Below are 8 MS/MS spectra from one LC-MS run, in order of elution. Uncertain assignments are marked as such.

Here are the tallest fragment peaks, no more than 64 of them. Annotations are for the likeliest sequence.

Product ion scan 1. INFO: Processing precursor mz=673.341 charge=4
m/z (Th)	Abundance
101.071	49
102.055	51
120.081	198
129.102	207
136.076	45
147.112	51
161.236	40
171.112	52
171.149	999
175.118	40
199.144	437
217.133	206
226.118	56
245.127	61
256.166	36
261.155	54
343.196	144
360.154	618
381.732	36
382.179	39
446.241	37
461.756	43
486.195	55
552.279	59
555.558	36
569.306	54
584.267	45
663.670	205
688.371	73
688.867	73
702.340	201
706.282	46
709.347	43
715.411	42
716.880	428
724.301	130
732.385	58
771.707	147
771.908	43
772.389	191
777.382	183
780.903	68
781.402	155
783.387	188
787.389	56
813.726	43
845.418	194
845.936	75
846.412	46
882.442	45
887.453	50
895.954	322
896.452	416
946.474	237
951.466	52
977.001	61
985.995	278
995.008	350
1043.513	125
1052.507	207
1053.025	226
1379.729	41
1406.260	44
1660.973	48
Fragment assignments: 101.071 (imm. Q), 102.055 (imm. E), 120.081 (imm. F), 136.076 (imm. Y), 171.149 (a2), 199.144 (b2), 217.133 (internal PF-CO), 226.118 (internal PQ), 245.127 (internal PF), 256.166 (b3), 343.196 (b4), 569.306 (b6-H2O), 663.670 (y17+++), 688.371 (y11++), 688.867 (y11++ 13C), 702.340 (b7), 716.880 (y12++), 771.908 (y13-H2O++), 772.389 (y13-NH3++), 780.903 (y13++), 781.402 (b8-H2O), 783.387 (y20+++), 845.418 (y14++), 882.442 (b9-H2O), 887.453 (y15-NH3++), 895.954 (y15++), 896.452 (y15++ 13C), 946.474 (y16++), 985.995 (y17-H2O++), 995.008 (y17++), 1043.513 (y18-H2O++), 1052.507 (y18++)
Peptide candidates: {"VVGSPFDPTTEQGPQIDKKQ(+0.98)YNKI": "35%", "VVGSPFDPTTEQGPQ(+0.98)IDKKQYNKI": "25%", "VVGSPFDPTTEQGPQIDKKQYN(+0.98)KI": "25%"}
The doubt is over which residue is modified.
Protein: Retinal dehydrogenase 2 (ALDH1A2, O94788)

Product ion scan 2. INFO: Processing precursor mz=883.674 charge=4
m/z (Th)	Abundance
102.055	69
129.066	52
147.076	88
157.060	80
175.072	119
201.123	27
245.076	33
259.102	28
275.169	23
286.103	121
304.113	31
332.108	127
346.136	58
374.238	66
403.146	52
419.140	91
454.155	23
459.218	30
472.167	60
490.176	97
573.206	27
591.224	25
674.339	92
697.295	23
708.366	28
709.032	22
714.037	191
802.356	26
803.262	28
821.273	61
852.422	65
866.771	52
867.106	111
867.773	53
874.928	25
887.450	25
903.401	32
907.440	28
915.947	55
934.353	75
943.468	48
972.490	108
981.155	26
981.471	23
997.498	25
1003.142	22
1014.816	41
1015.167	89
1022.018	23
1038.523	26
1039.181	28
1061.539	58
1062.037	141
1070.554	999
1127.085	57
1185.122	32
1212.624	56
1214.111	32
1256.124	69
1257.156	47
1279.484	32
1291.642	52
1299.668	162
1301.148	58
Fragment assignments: 102.055 (imm. E), 147.076 (a2), 157.060 (b2-H2O), 175.072 (b2), 201.123 (internal IS), 245.076 (internal ED), 259.102 (internal SGN), 286.103 (b3-H2O), 304.113 (b3), 332.108 (internal SED), 346.136 (internal SSGN), 403.146 (internal SEDA), 419.140 (b4), 472.167 (b5-H2O), 490.176 (b5), 573.206 (b6-H2O), 591.224 (b6), 714.037 (y19+++), 803.262 (b8-H2O), 821.273 (b8), 866.771 (y24+++), 867.106 (y24+++ 13C), 907.440 (y16-NH3++), 915.947 (y16++), 934.353 (b9), 972.490 (y17++), 981.155 (y27+++), 1022.018 (y18++), 1038.523 (y29+++), 1061.539 (y19-H2O++), 1062.037 (y19-NH3++), 1070.554 (y19++), 1127.085 (y20++), 1212.624 (y22++), 1256.124 (y23++), 1279.484 (b13), 1299.668 (y24++)
Peptide candidates: {"SSEDATDDISSGNIPVLQKDKDN(+0.98)TNVNADVQKL": "20%", "SSEDATDDISSGNIPVLQKDKDNTN(+0.98)VNADVQKL": "20%", "SSEDATDDISSGNIPVLQKDKDNTNVN(+0.98)ADVQKL": "20%", "SSEDATDDISSGNIPVLQ(+0.98)KDKDNTNVNADVQKL": "15%"}
The doubt is over which residue is modified.

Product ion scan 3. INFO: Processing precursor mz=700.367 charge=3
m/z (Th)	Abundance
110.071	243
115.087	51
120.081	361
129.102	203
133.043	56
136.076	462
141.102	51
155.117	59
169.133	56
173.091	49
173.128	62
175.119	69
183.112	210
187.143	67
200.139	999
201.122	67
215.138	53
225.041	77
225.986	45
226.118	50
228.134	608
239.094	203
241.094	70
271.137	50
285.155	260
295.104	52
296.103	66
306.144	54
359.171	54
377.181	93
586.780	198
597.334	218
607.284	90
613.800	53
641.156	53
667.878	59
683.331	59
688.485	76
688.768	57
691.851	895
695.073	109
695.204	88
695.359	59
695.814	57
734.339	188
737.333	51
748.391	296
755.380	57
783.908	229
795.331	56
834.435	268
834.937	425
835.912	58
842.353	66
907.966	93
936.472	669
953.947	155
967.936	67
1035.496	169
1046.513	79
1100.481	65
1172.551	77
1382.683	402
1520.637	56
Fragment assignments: 110.071 (imm. H), 120.081 (imm. F), 200.139 (a2), 228.134 (b2), 285.155 (b3), 586.780 (y10++), 683.331 (y12-NH3++), 691.851 (y12++), 748.391 (y13++), 783.908 (y14++), 834.435 (y15++), 834.937 (y15++ 13C), 907.966 (y16++), 936.472 (y17++), 1035.496 (y9), 1172.551 (y10), 1382.683 (y12)
Peptide candidates: {"NLGFTAIPLHGQMSQ(+0.98)SKRL": "30%", "NLGFTAIPLHGQ(+0.98)MSQSKRL": "30%"}
The doubt is over which residue is modified.

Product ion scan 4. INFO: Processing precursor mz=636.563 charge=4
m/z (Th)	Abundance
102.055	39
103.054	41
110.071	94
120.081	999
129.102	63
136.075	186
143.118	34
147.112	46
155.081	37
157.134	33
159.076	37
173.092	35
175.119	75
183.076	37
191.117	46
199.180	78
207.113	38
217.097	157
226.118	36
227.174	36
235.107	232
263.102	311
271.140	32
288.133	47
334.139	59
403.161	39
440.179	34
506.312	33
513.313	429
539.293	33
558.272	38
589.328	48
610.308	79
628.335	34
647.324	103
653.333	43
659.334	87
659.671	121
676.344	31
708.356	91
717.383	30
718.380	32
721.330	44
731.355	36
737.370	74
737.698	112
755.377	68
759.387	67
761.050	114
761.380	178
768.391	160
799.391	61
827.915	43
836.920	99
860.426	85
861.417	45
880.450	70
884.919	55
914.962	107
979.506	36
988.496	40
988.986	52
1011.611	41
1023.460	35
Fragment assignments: 110.071 (imm. H), 120.081 (imm. F), 159.076 (internal AS), 235.107 (a2), 263.102 (b2), 334.139 (b3), 403.161 (b4-H2O), 610.308 (y16+++), 659.334 (y17+++), 659.671 (y17+++ 13C), 708.356 (y18+++), 737.370 (y19+++), 759.387 (y13-H2O++), 761.050 (y20+++), 761.380 (y20+++ 13C), 768.391 (y13++), 799.391 (y21+++), 827.915 (y14-H2O++), 836.920 (y14++), 914.962 (y16++), 979.506 (y17-H2O++), 988.496 (y17++)
Peptide candidates: {"FDASFFGVHPKQ(+0.98)AHTMDPQLRL": "45%", "FDASFFGVHPKQAHTMDPQ(+0.98)LRL": "45%"}
The doubt is over which residue is modified.
Protein: Fatty acid synthase (FASN, P49327)

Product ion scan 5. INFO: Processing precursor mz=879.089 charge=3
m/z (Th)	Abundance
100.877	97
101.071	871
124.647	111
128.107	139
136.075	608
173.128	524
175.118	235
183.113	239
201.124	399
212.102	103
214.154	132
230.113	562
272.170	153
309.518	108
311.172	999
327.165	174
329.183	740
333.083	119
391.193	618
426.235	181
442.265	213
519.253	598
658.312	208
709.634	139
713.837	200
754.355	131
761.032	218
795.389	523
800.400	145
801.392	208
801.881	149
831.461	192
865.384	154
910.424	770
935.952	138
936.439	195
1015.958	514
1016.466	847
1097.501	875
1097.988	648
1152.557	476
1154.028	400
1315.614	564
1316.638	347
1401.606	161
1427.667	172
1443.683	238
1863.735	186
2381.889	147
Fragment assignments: 101.071 (imm. Q), 136.075 (imm. Y), 173.128 (a2), 183.113 (b2-H2O), 201.124 (b2), 212.102 (internal TQ-H2O), 230.113 (internal TQ), 311.172 (b3-H2O), 329.183 (b3), 333.083 (internal C(+57.02)DG), 442.265 (b4), 658.312 (y10++), 713.837 (y11-NH3++), 800.400 (y13++), 935.952 (y16++), 936.439 (b16-H2O++), 1015.958 (y17++), 1016.466 (y17++ 13C), 1097.501 (y18++), 1152.557 (y9), 1154.028 (y19++), 1315.614 (y10), 1443.683 (y11)
Peptide candidates: {"VTQLYC(+57.02)DGVGVQYKDYIQSERN": "90%"}
PTMs: carbamidomethylation on C6; Monoisotopic mass: 2634.2384 Da; Protein: E3 ubiquitin-protein ligase TTC3 (TTC3, P53804)

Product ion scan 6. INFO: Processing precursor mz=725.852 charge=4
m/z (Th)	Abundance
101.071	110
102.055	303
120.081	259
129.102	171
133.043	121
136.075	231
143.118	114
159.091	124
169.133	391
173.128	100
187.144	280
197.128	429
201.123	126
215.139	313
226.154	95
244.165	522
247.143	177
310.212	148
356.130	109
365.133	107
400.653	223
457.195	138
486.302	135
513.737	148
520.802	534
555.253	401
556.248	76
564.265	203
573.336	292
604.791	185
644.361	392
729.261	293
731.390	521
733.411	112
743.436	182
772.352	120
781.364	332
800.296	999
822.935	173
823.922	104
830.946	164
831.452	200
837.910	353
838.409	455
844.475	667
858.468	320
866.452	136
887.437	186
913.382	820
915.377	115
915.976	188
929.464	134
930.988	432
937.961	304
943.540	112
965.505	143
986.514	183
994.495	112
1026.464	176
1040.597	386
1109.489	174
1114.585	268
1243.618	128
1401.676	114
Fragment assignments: 101.071 (imm. Q), 102.055 (imm. E), 133.043 (imm. C(cam)), 173.128 (internal TV-CO), 187.144 (internal IT-CO), 197.128 (internal IT-H2O), 201.123 (internal TV), 215.139 (internal IT), 226.154 (internal KP), 356.130 (b6-H2O++), 365.133 (b6++), 400.653 (b7++), 457.195 (b8++), 486.302 (y4), 513.737 (b9++), 555.253 (b10-H2O++), 564.265 (b10++), 573.336 (y5), 604.791 (b11-H2O++), 729.261 (b6), 743.436 (y7), 772.352 (y15-H2O++), 781.364 (y15++), 800.296 (b7), 837.910 (y16++), 838.409 (y16++ 13C), 858.468 (y8), 887.437 (y17++), 913.382 (b8), 929.464 (y18-NH3++), 937.961 (y18++), 986.514 (y9), 994.495 (y19++), 1026.464 (b9), 1109.489 (b10-H2O), 1114.585 (y11), 1243.618 (y12), 1401.676 (y14)
Peptide candidates: {"HSQC(+57.02)SEAIITVLC(+57.02)GTEGAQDGLSKPKN": "99%"}
PTMs: carbamidomethylation on C4 and carbamidomethylation on C13; Monoisotopic mass: 2899.3804 Da; Protein: CDK5 regulatory subunit-associated protein 2 (CDK5RAP2, Q96SN8)

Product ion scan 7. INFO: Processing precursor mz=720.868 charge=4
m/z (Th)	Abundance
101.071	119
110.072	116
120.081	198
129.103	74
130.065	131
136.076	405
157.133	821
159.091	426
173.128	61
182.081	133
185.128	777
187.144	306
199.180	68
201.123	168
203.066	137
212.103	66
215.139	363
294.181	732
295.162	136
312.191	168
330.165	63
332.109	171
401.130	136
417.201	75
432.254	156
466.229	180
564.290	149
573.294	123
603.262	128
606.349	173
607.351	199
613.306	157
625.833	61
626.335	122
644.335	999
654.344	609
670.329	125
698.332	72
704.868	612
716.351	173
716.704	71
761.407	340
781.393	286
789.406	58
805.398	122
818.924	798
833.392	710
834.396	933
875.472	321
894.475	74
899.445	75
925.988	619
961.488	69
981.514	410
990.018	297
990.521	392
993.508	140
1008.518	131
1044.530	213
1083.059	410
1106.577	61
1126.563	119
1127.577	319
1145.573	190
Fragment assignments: 101.071 (imm. Q), 110.072 (imm. H), 157.133 (a2), 159.091 (imm. W), 185.128 (b2), 330.165 (internal ESL), 603.262 (b6), 625.833 (y11++), 654.344 (y12++), 698.332 (b7-H2O), 704.868 (y13++), 716.351 (b7), 761.407 (y14++), 818.924 (y15++), 875.472 (y16++), 894.475 (y8), 899.445 (y24+++), 925.988 (y17++), 981.514 (y18-NH3++), 990.018 (y18++), 990.521 (y9-NH3), 1083.059 (y19++)
Peptide candidates: {"LASDESLWQTLDLTGKN(+0.98)LHPDVTGRL": "90%"}
PTMs: deamidation on N17; Monoisotopic mass: 2879.4665 Da; Protein: S-phase kinase-associated protein 2 (SKP2, Q13309)

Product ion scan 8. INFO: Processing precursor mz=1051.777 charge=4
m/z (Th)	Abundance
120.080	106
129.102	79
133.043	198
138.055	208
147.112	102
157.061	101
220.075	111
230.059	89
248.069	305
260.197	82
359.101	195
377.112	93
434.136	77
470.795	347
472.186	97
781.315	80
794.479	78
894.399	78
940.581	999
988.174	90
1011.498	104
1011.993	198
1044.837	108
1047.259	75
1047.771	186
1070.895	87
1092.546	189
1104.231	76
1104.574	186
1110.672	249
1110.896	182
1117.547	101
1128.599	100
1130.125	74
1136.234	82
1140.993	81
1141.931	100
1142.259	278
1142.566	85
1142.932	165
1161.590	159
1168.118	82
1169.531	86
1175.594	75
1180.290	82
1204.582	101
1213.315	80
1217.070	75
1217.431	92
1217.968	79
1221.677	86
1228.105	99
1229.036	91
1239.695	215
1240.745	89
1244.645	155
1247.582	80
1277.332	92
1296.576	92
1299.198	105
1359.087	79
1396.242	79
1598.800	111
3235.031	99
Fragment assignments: 120.080 (imm. F), 133.043 (a1), 220.075 (a2), 230.059 (b2-H2O), 248.069 (b2), 359.101 (b3-H2O), 377.112 (b3), 434.136 (b4), 470.795 (y8++), 472.186 (internal PMDQ), 781.315 (b7), 894.399 (b8), 940.581 (y8), 1011.498 (b18++), 1011.993 (b18++ 13C), 1047.259 (prec-H2O++++), 1104.231 (y29+++), 1104.574 (y29+++ 13C), 1110.672 (y10), 1141.931 (y30+++), 1142.259 (y30+++ 13C)
Peptide candidates: {"C(+57.02)SEGSFLLTTFPRPVTVEPMDQLDDEEGLPEKLVIKN": "90%"}
PTMs: carbamidomethylation on C1; Monoisotopic mass: 4203.0756 Da; Protein: Non-POU domain-containing octamer-binding protein (NONO, Q15233)

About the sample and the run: The sample under study is from Homo sapiens. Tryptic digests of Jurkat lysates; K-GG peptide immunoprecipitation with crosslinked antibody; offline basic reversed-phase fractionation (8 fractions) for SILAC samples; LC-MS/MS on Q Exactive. The sample: extract: K-GG peptide immunoprecipitation; dose: 5 mg protein input. Ions fragmented via HCD.